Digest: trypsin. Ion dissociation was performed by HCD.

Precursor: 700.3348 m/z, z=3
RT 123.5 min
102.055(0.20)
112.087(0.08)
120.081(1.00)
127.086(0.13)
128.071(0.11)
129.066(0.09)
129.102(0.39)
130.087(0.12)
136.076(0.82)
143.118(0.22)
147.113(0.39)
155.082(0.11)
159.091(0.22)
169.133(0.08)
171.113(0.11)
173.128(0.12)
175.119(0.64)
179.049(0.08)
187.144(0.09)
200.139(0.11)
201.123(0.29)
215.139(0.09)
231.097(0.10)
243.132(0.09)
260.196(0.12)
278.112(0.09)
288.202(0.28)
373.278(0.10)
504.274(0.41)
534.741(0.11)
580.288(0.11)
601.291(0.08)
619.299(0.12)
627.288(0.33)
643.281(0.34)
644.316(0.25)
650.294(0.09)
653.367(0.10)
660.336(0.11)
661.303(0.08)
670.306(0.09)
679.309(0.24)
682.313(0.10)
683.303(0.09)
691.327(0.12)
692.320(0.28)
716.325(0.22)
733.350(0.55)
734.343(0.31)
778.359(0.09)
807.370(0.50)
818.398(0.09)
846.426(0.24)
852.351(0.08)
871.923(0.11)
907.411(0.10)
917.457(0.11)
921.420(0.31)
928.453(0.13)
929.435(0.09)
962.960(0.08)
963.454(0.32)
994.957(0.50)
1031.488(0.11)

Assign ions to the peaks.
- 175.119: y1
- 288.202: y2
- 504.274: y4
- 619.299: y5
- 733.350: y6
- 846.426: y7
- 917.457: y8
- 1031.488: y9
- 644.316: b5
- 807.370: b6
- 921.420: b7
- 534.741: b8^2
- 627.288: b10^2
- 962.960: b16^2
- 601.291: y5-H2O
- 716.325: y6-NH3
- 963.454: y16-NH3^2
- 215.139: int(EI-CO)
- 243.132: int(EI)
- 278.112: int(YN)
- 102.055: imm E
- 112.087: imm R-NH3
- 120.081: imm F
- 136.076: imm Y

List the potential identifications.
RMQEVYNFNAINN[+0.9840]SEIR
Reliability: high, 85%
Runners-up: other (very low, 15%)

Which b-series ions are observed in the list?
b5, b6, b7, b8, b10 and b16.

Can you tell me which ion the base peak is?
Ion: imm F. m/z: 120.081. Corresponds to the immonium ion of phenylalanine.

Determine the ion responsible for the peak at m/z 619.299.
The ion y5 accounts for m/z 619.299: the last 5 residues (NSEIR), charge 1+.

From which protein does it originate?
Leukotriene A-4 hydrolase (LTA4H, P09960), residues 520 to 536.